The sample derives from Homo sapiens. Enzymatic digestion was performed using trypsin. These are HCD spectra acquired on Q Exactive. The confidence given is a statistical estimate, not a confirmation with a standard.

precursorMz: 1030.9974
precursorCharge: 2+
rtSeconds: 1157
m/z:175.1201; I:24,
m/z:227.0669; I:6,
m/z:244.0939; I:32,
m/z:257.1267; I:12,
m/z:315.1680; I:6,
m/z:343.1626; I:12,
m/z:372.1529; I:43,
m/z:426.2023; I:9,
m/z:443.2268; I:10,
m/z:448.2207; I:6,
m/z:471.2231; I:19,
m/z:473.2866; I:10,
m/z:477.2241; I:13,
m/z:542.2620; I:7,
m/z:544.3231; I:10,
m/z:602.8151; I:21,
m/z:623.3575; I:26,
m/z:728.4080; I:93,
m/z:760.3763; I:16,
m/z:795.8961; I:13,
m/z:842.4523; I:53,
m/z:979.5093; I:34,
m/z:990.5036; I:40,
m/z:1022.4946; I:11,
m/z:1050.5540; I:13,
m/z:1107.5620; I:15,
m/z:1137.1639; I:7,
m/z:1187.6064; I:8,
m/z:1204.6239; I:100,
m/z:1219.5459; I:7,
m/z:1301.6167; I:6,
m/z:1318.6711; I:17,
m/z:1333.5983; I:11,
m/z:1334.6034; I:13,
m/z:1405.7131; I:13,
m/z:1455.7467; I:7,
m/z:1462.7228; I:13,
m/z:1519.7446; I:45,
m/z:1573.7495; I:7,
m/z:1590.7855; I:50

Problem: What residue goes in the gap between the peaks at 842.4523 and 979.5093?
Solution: The peaks are 137.0570 apart, matching histidine (H) with residue mass 137.0589.

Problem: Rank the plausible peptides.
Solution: GAQDVAGGSNPGAHNPSANLAR (99%)

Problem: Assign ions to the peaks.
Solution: 175.1201 (y(1)), 473.2866 (y(4)), 544.3231 (y(5)), 728.4080 (y(7)), 842.4523 (y(8)), 979.5093 (y(9)), 1050.5540 (y(10)), 1107.5620 (y(11)), 1204.6239 (y(12)), 602.8151 (y(12)²⁺), 1318.6711 (y(13)), 1405.7131 (y(14)), 1462.7228 (y(15)), 1519.7446 (y(16)), 760.3763 (y(16)²⁺), 1590.7855 (y(17)), 795.8961 (y(17)²⁺), 257.1267 (b(3)), 372.1529 (b(4)), 471.2231 (b(5)), 542.2620 (b(6)), 1219.5459 (b(14)), 1333.5983 (b(15)), 1187.6064 (y(12)-NH3), 1573.7495 (y(17)-NH3), 443.2268 (a(5)), 1022.4946 (precursor-NH3²⁺), 244.0939 (QD internal), 343.1626 (QDV internal), 477.2241 (PGAHN internal), 1334.6034 (b(15) iso1)

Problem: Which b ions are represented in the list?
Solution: b3, b4, b5, b6, b14 and b15.

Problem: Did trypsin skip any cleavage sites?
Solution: None present.

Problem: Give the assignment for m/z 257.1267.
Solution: That peak, m/z 257.1267, is b(3): the first 3 residues (GAQ), charge 1+.